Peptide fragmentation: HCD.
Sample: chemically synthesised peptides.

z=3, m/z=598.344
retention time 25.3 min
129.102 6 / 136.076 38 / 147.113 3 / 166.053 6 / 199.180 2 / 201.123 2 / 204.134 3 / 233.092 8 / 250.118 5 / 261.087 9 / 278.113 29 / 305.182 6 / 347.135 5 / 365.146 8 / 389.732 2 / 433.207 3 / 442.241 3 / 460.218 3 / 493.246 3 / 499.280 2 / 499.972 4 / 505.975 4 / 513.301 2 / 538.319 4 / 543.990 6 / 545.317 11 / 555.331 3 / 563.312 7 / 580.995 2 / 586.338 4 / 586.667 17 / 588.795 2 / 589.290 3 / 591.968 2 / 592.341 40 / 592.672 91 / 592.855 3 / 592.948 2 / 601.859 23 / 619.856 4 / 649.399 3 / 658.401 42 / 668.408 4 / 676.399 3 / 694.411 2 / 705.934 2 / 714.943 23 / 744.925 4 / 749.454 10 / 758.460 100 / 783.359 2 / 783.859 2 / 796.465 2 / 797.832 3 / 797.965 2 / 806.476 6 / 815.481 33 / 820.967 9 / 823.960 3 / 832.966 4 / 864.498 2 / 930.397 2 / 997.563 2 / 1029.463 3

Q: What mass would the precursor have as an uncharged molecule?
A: The calculation (m/z − 1.00728) × 3 returns 1792.010 Da.

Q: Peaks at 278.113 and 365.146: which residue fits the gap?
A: Gap 87.033: serine (S), residue mass 87.032.

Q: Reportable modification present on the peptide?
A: No modifications to list.

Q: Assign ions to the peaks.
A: 147.113 [y1 +K], 204.134 [y2 +G], 305.182 [y3 +T], 442.241 [y4 +H], 555.331 [y5 +I], 668.408 [y6 +I], 796.465 [y7 +Q], 545.317 [y9 2+ +RH], 601.859 [y10 2+ +I], 658.401 [y11 2+ +L], 714.943 [y12 2+ +L], 758.460 [y13 2+ +S], 505.975 [y13 3+], 815.481 [y14 2+ +N], 543.990 [y14 3+], 278.113 [b2 +YN], 365.146 [b3 +S], 997.563 [b8], 499.280 [b8 2+], 563.312 [b9 2+ +Q], 619.856 [b10 2+ +I], 676.399 [b11 2+ +I], 744.925 [b12 2+ +H], 823.960 [b14 2+ +TG], 129.102 [y1-H2O], 389.732 [y7-H2O 2+], 592.855 [y10-H2O 2+], 649.399 [y11-H2O 2+], 705.934 [y12-H2O 2+], 749.454 [y13-H2O 2+], 806.476 [y14-H2O 2+], 261.087 [b2-NH3], 347.135 [b3-H2O], 460.218 [b4-H2O], 250.118 [a2], 592.341 [precursor-H2O 3+], 592.672 [precursor-NH3 3+], 201.123 [internal SL], 136.076 [imm(Y)]

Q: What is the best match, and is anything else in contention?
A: YNSLLIRHQIIHTGK
Confidence in the match: 99%